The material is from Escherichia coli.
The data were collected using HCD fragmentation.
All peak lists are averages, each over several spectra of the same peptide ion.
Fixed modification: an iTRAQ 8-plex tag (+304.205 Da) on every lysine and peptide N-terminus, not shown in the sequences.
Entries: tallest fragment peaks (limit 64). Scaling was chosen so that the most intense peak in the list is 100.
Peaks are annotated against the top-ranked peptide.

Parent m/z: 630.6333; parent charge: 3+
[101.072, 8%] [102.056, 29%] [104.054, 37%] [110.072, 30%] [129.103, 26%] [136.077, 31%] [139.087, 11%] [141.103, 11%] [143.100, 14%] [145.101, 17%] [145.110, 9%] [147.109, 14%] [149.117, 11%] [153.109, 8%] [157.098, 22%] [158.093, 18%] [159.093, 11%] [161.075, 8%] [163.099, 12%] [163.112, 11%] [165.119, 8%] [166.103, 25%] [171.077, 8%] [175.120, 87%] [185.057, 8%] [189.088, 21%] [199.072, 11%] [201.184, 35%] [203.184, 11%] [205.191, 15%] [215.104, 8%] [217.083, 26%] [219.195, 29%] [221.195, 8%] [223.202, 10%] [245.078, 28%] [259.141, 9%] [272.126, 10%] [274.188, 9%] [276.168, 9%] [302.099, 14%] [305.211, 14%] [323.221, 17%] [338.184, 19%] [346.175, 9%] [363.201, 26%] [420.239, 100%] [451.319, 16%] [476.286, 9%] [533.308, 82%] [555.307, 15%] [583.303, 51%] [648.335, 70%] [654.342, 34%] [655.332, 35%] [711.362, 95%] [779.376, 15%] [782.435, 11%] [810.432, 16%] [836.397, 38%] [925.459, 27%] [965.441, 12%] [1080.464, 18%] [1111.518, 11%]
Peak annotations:
mz,ion
175.120,y_1 +R
276.168,y_2 +T
363.201,y_3 +S
476.286,y_4 +L
533.308,y_5 +G
648.335,y_6 +N[Deamidated]
779.376,y_7 +M
836.397,y_8 +G
965.441,y_9 +E
1080.464,y_10 +D
420.239,b_1 +D
583.303,b_2 +Y
654.342,b_3 +A
711.362,b_4 +G
810.432,b_5 +V
925.459,b_6 +D
1111.518,b_8 +EG
158.093,y_1-NH3
259.141,y_2-NH3
346.175,y_3-NH3
555.307,a_2
782.435,a_5
129.103,internal-GV-CO
157.098,internal-GV
171.077,internal-ST-H2O
189.088,internal-ST
215.104,internal-VD
217.083,internal-DE-CO
245.078,internal-DE
272.126,internal-GVD
302.099,internal-DEG
102.056,E immonium
104.054,M immonium
136.077,Y immonium
305.211,whole tag
Shortlist:
1) DYAGVDEGMN[Deamidated]GLSTR: 99%
Mods: deamidation on N10 | Formula: C71[13C]7H124N21[15N]O30S | Theoretical neutral mass: 1888.8780 Da | Backbone bonds with an ion: 14 of 14 | Taxon: Escherichia coli | Order not fixed by the main ion series: none